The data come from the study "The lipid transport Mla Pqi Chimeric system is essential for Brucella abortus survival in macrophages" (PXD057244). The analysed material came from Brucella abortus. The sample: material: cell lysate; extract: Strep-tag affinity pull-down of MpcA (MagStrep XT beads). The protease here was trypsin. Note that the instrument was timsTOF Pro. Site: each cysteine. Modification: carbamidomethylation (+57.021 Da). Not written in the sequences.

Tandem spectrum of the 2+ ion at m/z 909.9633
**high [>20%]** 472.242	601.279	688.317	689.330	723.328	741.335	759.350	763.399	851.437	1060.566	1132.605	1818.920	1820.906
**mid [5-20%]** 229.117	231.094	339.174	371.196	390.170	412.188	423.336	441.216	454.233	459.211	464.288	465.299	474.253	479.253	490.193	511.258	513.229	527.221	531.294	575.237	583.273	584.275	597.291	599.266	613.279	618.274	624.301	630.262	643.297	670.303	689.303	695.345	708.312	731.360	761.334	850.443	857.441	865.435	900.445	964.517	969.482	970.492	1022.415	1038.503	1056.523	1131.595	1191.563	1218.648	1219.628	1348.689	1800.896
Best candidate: AALDTESAPLSPSDFIGK
Certainty: strong
PTMs: none | Theoretical neutral mass: 1817.9047 Da | Share of listed intensity explained: 59% | Backbone bonds with an ion: 8 of 17 | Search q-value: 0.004 | Protein match: Carbonic anhydrase (BAB1_1837, Q2YLK1) | Location: 114-131 | Protein's organism: Brucella abortus | Precursor neutral mass: 1817.912 Da | Termini: one end was not made by the enzyme | Residues whose order the peaks leave open: A1-D4, P9-L10, P12-D14, F15-K18
Peak assignments:
LD internal: 229.117
b4: 371.196
b5-H2O: 454.233
LDTE internal: 459.211
y4: 464.288
b5: 472.242
b6-H2O: 583.273
PLSPSD internal: 597.291
b6: 601.279
b7-H2O: 670.303
b7: 688.317
a8: 731.360
b8-H2O: 741.335
b8: 759.350
y7: 763.399
y8: 850.443
y17-H2O²⁺: 865.435
b10: 969.482
b10 M+1: 970.492
b11-H2O: 1038.503
b11: 1056.523
y10: 1060.566
y11: 1131.595
y11 M+1: 1132.605
y12: 1218.648
p: 1818.920